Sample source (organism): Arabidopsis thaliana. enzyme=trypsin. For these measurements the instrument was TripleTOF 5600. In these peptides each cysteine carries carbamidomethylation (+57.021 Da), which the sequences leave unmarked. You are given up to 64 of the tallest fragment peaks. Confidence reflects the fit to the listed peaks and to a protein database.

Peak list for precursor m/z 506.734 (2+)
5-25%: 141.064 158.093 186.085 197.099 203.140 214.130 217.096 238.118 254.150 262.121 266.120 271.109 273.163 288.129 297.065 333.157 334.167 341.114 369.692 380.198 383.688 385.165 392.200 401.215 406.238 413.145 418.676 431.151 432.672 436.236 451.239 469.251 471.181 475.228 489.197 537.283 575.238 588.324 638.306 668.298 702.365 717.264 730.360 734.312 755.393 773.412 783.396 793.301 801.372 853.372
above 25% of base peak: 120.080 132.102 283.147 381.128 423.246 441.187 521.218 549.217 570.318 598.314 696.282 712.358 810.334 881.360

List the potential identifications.
- GRS[+79.9663]PAFNAL | 0.99

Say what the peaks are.
810.33 = b7, 549.22 = b5, 120.08 = F immonium, 881.36 = b8, 712.36 = b7-H3PO4, 696.28 = b6, 441.19 = b8++, 283.15 = b3-H3PO4, 381.13 = b3, 598.31 = b6-H3PO4, 132.10 = y1, 203.14 = y2, 392.20 = b8-H3PO4++, 451.24 = b5-H3PO4, 380.20 = b4-H3PO4, 853.37 = a8, 783.40 = b8-H3PO4, 793.30 = b7-NH3, 432.67 = b8-NH3++, 262.12 = FN internal, 214.13 = b2, 333.16 = AFN internal

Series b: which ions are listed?
b2, b3, b5, b6, b7 and b8.

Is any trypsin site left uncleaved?
After R2; 1 in total.

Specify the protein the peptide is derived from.
Villin-4 (VLN4, O65570), residues 785 to 793; the same sequence is also encoded elsewhere (other genes: 6).

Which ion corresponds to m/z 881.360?
m/z 881.360 is labelled b8, which refers to the first 8 residues (GRSPAFNA), charge 1+.